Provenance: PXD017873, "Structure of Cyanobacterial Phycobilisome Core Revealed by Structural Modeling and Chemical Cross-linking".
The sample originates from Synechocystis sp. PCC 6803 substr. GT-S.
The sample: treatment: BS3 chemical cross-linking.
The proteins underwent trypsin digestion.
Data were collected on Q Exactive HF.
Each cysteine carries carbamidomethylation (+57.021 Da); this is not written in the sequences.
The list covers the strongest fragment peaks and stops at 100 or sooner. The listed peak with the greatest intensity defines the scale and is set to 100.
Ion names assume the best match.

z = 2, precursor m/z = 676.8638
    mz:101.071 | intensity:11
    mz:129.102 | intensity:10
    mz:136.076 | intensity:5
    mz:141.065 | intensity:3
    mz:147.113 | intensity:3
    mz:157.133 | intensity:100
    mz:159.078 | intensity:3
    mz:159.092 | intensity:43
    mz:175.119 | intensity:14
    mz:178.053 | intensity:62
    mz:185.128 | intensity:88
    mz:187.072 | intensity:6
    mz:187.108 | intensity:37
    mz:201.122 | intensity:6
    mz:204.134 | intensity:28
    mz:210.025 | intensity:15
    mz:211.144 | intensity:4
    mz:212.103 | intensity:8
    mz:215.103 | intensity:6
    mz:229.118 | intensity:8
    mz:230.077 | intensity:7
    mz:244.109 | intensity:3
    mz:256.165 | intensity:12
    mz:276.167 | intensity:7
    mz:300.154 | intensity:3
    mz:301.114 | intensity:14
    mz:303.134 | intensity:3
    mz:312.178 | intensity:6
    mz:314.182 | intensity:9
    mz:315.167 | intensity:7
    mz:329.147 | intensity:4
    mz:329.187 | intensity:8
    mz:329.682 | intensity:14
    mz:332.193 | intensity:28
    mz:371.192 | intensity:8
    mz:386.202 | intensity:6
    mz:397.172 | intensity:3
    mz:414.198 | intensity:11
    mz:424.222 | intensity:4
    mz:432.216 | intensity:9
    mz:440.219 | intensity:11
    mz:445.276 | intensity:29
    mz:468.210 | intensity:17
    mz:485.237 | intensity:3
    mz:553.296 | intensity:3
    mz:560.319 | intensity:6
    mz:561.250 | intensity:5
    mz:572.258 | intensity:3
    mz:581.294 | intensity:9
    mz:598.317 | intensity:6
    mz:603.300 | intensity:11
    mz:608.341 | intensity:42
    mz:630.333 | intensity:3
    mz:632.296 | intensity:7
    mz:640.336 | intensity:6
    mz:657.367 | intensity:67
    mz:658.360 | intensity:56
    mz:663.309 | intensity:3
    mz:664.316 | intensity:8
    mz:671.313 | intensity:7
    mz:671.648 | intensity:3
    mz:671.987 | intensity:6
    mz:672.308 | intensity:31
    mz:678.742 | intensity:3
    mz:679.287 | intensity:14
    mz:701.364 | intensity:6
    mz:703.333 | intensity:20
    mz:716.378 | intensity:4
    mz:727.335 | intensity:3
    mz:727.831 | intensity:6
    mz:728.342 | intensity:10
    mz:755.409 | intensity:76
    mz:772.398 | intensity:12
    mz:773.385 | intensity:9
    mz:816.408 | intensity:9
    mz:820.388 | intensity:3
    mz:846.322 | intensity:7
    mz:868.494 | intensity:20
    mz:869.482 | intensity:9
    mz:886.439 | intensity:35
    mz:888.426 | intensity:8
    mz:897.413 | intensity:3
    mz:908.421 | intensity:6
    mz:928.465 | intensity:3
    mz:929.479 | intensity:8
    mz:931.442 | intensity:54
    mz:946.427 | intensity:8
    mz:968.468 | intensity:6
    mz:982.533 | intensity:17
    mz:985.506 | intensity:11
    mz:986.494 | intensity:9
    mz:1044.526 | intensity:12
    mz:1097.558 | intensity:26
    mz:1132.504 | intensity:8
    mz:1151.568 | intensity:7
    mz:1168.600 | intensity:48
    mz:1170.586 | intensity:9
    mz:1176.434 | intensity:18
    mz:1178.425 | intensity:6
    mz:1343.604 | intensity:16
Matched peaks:
- y1, 147.113
- y2, 204.134
- y3, 332.193
- y4, 445.276
- y5, 608.341
- y6, 755.409
- y7, 868.494
- y8, 982.533
- y9, 1097.558
- y10, 1168.600
- b2, 185.128
- b3, 256.165
- b4, 371.192
- b5, 485.237
- b6, 598.317
- y1-H2O, 129.102
- y2-NH3, 187.108
- y3-H2O, 314.182
- y3-NH3, 315.167
- y10-NH3, 1151.568
- b5-NH3, 468.210
- b6-NH3, 581.294
- a2, 157.133
- AD-CO internal, 159.078
- AD internal, 187.072
- DN internal, 230.077
- LAD internal, 300.154
- ADN internal, 301.114
- LADN internal, 414.198
- LFY internal, 424.222
- imm. Q, 101.071
- imm. Y, 136.076
Call: ALADNLFYLQGK
Reliability: confident, 99%
Modifications: none | Formula: C63H97N15O18 | Share of listed intensity explained: 46% | Species: Synechocystis sp. | Measured neutral mass: 1351.713 Da | Residues the ladder does not order: A1-L2